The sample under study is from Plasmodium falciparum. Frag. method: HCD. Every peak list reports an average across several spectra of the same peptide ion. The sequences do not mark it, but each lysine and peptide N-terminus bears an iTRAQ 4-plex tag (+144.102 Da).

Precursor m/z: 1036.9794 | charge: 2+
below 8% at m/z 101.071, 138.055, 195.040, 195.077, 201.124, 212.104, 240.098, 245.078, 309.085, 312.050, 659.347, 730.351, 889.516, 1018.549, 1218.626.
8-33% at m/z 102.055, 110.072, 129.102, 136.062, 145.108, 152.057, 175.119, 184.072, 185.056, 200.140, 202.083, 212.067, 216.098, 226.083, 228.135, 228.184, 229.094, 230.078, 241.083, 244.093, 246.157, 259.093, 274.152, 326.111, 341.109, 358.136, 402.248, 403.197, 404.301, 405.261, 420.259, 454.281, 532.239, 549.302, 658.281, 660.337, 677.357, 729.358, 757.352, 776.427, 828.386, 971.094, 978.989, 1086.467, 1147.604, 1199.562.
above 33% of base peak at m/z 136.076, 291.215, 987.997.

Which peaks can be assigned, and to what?
291.215 y1 | 420.259 y2 | 549.302 y3 | 677.357 y4 | 776.427 y5 | 889.516 y6 | 1018.549 y7 | 1147.604 y8 | 1218.626 y9 | 659.347 y10^2 | 274.152 b1 | 403.197 b2 | 532.239 b3 | 402.248 y2-18 | 660.337 y4-17 | 658.281 b5-98 | 757.352 b6-98 | 828.386 b7-98 | 1086.467 b9-98 | 1199.562 b10-98 | 246.157 a1 | 987.997 p-98^2 | 200.140 int. VQ-28 | 228.135 int. VQ | 241.083 int. EE-18 | 259.093 int. EE | 101.071 Imm-Q | 102.055 Imm-E | 145.108 whole tag

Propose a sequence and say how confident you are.
EEEGS[+79.9663]VAEEIVQEEK
Confidence: 0.99

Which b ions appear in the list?
b1, b2 and b3.

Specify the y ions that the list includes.
y1, y2, y3, y4, y5, y6, y7, y8, y9 and y10.